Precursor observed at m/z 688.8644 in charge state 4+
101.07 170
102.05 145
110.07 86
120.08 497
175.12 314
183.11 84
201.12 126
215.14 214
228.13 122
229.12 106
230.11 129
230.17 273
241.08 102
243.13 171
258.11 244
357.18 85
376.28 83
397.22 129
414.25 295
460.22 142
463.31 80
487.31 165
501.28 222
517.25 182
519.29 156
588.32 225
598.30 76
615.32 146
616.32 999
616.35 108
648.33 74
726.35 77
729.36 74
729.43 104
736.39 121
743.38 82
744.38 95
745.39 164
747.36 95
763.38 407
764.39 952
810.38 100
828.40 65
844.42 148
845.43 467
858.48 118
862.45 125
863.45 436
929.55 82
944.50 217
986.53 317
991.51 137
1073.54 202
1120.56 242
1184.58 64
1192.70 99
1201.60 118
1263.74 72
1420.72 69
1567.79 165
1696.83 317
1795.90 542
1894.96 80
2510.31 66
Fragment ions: 1795.90 y15, 120.08 immonium F, 1696.83 y14, 986.53 y9, 175.12 y1, 230.17 intact tag, 501.28 y5-18, 215.14 a2, 243.13 b2, 101.07 immonium Q, 1567.79 y13, 745.39 b16^3+, 519.29 y5, 102.05 immonium E, 858.48 b5, 616.35 internal-EEK[+229.1629], 729.43 b4, 744.38 y7-17, 1894.96 y16, 648.33 y6, 1420.72 y12, 2510.31 y19
Match: LEEK[+229.1629]EVVEFYRDPQLEGSLSR [99%]
Calculated mass: 2751.4282 Da; Backbone bonds with an ion: 11 of 20; From protein: Envoplakin (EVPL, Q92817); Residues: 954-974; Order not fixed by the main ion series: L1-E2, E3-K4, Y10-D12, P13-L15, G17-S20

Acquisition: Sample from Homo sapiens. The sample: material: esophageal biopsy; multiplexed: Barrett's esophagus, paired adjacent normal and non-Barrett's control biopsies. For digestion, trypsin was used. Source instrument: Q Exactive HF-X. Peaks come from MaxQuant's processed lists, in which most multiply charged fragments are given as 1+.